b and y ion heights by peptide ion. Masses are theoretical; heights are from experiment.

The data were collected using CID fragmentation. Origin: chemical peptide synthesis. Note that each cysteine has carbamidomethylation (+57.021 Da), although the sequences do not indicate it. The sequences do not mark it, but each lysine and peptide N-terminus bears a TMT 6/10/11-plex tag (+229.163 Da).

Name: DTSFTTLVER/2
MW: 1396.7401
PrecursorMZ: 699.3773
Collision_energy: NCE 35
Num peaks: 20
304.162 60 y2
345.197 639 b1
359.708 20 y6²⁺
403.230 90 y3
433.243 410 y7²⁺
446.245 210 b2
516.314 120 y4
527.282 40 y9²⁺
533.277 260 b3
617.362 110 y5
680.345 260 b4
718.409 180 y6
781.393 260 b5
865.478 480 y7
882.441 569 b6
952.510 460 y8
995.525 809 b7
1053.557 999 y9
1094.593 579 b8
1223.636 849 b9

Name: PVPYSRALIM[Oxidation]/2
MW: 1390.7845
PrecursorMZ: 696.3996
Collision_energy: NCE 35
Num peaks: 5
426.291 454 b2
557.335 272 b8²⁺
613.877 999 b9²⁺
686.407 182 b4
966.508 545 y8

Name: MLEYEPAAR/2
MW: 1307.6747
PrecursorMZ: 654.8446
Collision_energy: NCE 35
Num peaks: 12
361.211 150 b1
414.246 699 y4
474.295 120 b2
543.289 40 y5
603.337 340 b3
706.352 260 y6
766.401 150 b4
835.394 180 y7
895.443 999 b5
948.479 270 y8
1063.533 110 b7
1134.570 130 b8

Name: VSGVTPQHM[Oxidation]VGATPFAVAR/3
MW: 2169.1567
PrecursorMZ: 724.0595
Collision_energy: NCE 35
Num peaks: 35
329.239 38 b1
345.224 38 y3
416.262 38 y4
473.292 115 b3
494.782 38 y10²⁺
518.293 461 b8²⁺
563.330 77 y5
568.300 77 y11²⁺
572.361 192 b4
591.811 999 b9²⁺
636.830 346 y12²⁺
641.345 423 b10²⁺
660.383 384 y6
669.856 346 b11²⁺
673.408 653 b5
700.859 230 y13²⁺
705.374 538 b12²⁺
749.385 269 y14²⁺
755.898 115 b13²⁺
761.430 192 y7
770.461 38 b6
799.909 77 y15²⁺
804.424 77 b14²⁺
832.468 154 y8
849.443 77 y16²⁺
889.489 730 y9
898.520 461 b7
913.477 192 b16²⁺
921.470 77 y18²⁺
963.011 115 b17²⁺
988.557 577 y10
998.530 154 b18²⁺
1035.578 77 b8
1135.593 154 y11
1272.652 77 y12

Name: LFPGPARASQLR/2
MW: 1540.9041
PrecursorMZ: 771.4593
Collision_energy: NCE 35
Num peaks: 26
288.203 10 y2
343.254 210 b1
416.262 20 y3
484.798 30 b7²⁺
490.323 420 b2
503.294 30 y4
526.802 120 y10²⁺
563.832 10 b9²⁺
574.331 80 y5
587.375 10 b3
600.336 90 y11²⁺
627.861 70 b10²⁺
644.397 40 b4
684.404 140 b11²⁺
730.432 50 y6
741.450 999 b5
812.487 30 b6
898.522 20 y8
955.543 10 y9
968.588 40 b7
1039.625 10 b8
1052.596 190 y10
1126.657 10 b9
1199.664 60 y11
1254.716 20 b10
1367.800 230 b11

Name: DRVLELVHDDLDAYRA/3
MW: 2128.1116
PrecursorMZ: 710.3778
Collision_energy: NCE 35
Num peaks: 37
246.156 10 y2
251.153 20 b2²⁺
300.687 20 b3²⁺
345.197 60 b1
357.229 40 b4²⁺
409.219 110 y3
412.201 20 y7²⁺
421.750 220 b5²⁺
469.714 20 y8²⁺
478.292 160 b6²⁺
480.257 739 y4
501.298 40 b2
527.827 290 b7²⁺
538.244 340 y9²⁺
587.778 90 y10²⁺
595.283 100 y5
596.356 380 b8²⁺
600.367 90 b3
644.320 70 y11²⁺
653.869 819 b9²⁺
713.451 10 b4
765.383 20 y13²⁺
767.925 60 b11²⁺
814.918 40 y14²⁺
823.394 440 y7
825.438 999 b12²⁺
842.493 140 b5
860.957 80 b13²⁺
892.968 70 y15²⁺
938.421 460 y8
942.489 70 b14²⁺
955.577 190 b6
1054.646 320 b7
1075.480 210 y9
1174.549 40 y10
1191.705 10 b8
1287.633 20 y11

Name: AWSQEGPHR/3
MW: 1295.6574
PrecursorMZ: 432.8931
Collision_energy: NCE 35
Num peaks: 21
156.593 40 y2²⁺
175.119 290 y1
205.119 120 y3²⁺
233.630 400 y4²⁺
298.151 70 y5²⁺
301.207 110 b1
312.178 120 y2
362.180 50 y6²⁺
405.696 110 y7²⁺
409.231 569 y3
466.252 999 y4
487.287 440 b2
498.736 50 y8²⁺
561.780 210 b8²⁺
574.319 420 b3
595.295 629 y5
702.377 320 b4
723.353 30 y6
810.385 10 y7
831.420 150 b5
888.441 40 b6

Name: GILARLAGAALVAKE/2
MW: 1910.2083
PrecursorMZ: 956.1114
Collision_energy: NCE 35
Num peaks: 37
287.192 10 b1
400.276 40 b2
462.813 20 b7²⁺
505.318 110 y2
513.360 60 b3
526.843 10 b9²⁺
562.361 30 b10²⁺
576.355 250 y3
584.397 60 b4
618.903 70 b11²⁺
664.417 30 y11²⁺
668.437 30 b12²⁺
675.424 130 y4
699.935 50 y12²⁺
703.956 60 b13²⁺
740.498 80 b5
756.477 40 y13²⁺
788.508 100 y5
813.019 40 y14²⁺
853.582 50 b6
859.545 220 y6
882.585 999 b14²⁺
924.619 200 b7
930.582 50 y7
981.641 30 b8
987.604 130 y8
1052.678 50 b9
1058.641 80 y9
1123.715 80 b10
1171.725 120 y10
1236.799 90 b11
1327.826 20 y11
1335.867 150 b12
1398.863 20 y12
1406.905 130 b13
1511.947 30 y13
1625.031 10 y14

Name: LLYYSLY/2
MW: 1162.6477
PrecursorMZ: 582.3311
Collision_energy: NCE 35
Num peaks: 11
182.081 185 y1
295.165 185 y2
343.254 37 b1
382.197 74 y3
456.338 111 b2
545.261 333 y4
619.402 259 b3
708.324 74 y5
782.465 222 b4
869.497 444 b5
982.581 999 b6